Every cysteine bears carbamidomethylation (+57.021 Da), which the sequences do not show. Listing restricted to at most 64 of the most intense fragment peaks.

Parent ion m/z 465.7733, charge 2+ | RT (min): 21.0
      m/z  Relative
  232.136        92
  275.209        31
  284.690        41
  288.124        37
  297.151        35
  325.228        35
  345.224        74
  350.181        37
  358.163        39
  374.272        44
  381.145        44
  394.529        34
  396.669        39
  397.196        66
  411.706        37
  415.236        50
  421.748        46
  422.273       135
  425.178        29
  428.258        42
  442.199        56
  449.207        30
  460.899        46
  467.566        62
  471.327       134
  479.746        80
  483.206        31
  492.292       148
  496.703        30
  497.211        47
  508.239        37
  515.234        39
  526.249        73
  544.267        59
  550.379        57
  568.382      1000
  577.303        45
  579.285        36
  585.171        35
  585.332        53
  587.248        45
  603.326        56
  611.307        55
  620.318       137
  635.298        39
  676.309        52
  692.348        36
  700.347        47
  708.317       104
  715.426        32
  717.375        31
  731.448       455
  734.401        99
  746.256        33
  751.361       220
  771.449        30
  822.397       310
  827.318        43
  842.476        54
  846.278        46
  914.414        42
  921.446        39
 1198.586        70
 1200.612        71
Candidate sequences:
#1 AQYPPVKK - secure
Modified residues: none | Mass error: -1.5 ppm | Explained intensity: 37% | Cleavages seen: 5 of 7 | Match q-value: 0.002 | Measured neutral mass: 929.532 Da | Specificity: one end was not made by the enzyme | Residues the ladder does not order: A1-Q2
Fragment annotation:
m/z 568.382: y(5)
m/z 731.448: y(6)
m/z 422.273: internal-PPVK
m/z 471.327: y(4)
m/z 842.476: y(7)-NH3
m/z 421.748: y(7)-NH3 2+
m/z 374.272: y(3)
m/z 284.690: y(5) 2+
m/z 275.209: y(2)

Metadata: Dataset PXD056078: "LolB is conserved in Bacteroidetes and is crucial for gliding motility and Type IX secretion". The sample analysed here came from Flavobacterium johnsoniae. The protein sample was treated with trypsin for digestion. Tandem mass spectra were obtained on timsTOF Pro.